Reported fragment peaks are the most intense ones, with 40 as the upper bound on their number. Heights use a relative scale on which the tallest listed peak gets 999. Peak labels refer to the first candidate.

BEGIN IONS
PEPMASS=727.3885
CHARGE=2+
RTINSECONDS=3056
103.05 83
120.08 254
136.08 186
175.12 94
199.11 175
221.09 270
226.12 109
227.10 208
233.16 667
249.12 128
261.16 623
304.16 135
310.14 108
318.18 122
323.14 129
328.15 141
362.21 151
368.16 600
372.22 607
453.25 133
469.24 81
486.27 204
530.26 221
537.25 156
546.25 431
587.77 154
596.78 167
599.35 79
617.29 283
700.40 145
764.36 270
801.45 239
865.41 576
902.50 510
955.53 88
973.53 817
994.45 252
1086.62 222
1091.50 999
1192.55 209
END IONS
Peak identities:
- 120.08: immonium F
- 136.08: immonium Y
- 221.09: b2
- 318.18: int(GFI)
- 368.16: b3
- 372.22: y3
- 469.24: y4-NH3
- 486.27: y4
- 599.35: y5
- 700.40: y6
- 801.45: y7
- 902.50: y8
- 955.53: y9-H2O
- 973.53: y9
- 1086.62: y10
Best hit: YGFIATTTLNPQK
Chance of being right: 99%
Modified residues: none; Formula: C67H104N16O20; Calculated monoisotopic mass: 1452.7613 Da; Precursor error: +0.8 ppm; Backbone bonds with an ion: 9 of 12; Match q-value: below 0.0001
Likely also present: IFTPETFSPEER (2+), giving y1 175.12, b2 261.16, y2 304.16, b3 362.21, y4 530.26, y5 617.29, y6 764.36, y7 865.41, y8 994.45, y9 1091.50, y10 1192.55

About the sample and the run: Species in the dataset: Sulfurospirillum multivorans and Sulfurospirillum cavolei NBRC 109482. The sample: material: cells; extract: crude extract, short SDS gel cleanup. Digestion enzyme: trypsin. Spectra were recorded on Orbitrap Fusion using HCD fragmentation.